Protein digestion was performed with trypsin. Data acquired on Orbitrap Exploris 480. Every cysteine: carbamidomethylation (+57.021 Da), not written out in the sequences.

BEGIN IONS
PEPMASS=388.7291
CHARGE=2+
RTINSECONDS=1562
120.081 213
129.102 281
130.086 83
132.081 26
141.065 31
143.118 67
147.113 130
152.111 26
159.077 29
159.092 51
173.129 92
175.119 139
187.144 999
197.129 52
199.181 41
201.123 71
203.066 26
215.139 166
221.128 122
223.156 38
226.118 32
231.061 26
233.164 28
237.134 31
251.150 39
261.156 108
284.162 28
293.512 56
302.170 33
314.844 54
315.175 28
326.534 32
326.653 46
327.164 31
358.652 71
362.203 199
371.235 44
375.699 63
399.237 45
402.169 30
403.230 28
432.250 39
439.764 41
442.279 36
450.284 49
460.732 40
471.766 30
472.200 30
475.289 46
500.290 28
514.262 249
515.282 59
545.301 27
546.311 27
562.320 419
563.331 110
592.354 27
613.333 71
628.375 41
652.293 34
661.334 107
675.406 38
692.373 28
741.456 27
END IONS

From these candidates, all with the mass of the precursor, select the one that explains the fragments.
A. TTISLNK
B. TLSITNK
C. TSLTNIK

Option B: TLSITNK. Matches among the b and y ions: 3 for A, 8 for B and 4 for C.

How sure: 99%
Marked peaks: y1-H2O 129.102, y1-NH3 130.086, y1 147.113, internal LS-CO 173.129, a2 187.144, b2-H2O 197.129, internal LS 201.123, b2 215.139, y2 261.156, b3-H2O 284.162, b3 302.170, y3 362.203, y4 475.289, y5 562.320, y6 675.406